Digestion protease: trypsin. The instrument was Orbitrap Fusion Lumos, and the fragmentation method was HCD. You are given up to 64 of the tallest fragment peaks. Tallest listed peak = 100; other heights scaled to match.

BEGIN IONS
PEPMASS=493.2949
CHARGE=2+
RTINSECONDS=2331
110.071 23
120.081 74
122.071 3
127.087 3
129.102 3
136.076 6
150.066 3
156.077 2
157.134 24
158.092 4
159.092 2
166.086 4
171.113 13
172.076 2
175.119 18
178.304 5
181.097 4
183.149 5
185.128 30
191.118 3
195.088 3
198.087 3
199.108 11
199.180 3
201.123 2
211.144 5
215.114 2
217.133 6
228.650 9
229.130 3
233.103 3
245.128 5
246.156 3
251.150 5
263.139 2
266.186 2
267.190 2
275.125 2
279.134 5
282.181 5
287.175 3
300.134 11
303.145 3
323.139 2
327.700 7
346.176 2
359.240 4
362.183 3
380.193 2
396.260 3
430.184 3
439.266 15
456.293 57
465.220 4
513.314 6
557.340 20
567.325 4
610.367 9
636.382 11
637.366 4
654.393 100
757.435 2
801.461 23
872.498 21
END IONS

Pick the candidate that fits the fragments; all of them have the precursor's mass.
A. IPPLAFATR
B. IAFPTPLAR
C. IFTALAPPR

Answer: B
Matched b and y ions by option: 3 for A, 11 for B and 2 for C.

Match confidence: high
Labelled peaks:
m/z 120.081: imm. F
m/z 157.134: a2
m/z 158.092: y1-NH3
m/z 171.113: internal PT-CO
m/z 175.119: y1
m/z 181.097: internal PT-H2O
m/z 183.149: internal PL-CO
m/z 185.128: b2
m/z 199.108: internal PT
m/z 211.144: internal PL
m/z 217.133: internal FP-CO
m/z 228.650: y4 2+
m/z 229.130: y2-NH3
m/z 245.128: internal FP
m/z 246.156: y2
m/z 282.181: internal PLA
m/z 327.700: y6 2+
m/z 346.176: internal FPT
m/z 359.240: y3
m/z 439.266: y4-NH3
m/z 456.293: y4
m/z 557.340: y5
m/z 636.382: y6-H2O
m/z 637.366: y6-NH3
m/z 654.393: y6
m/z 801.461: y7
m/z 872.498: y8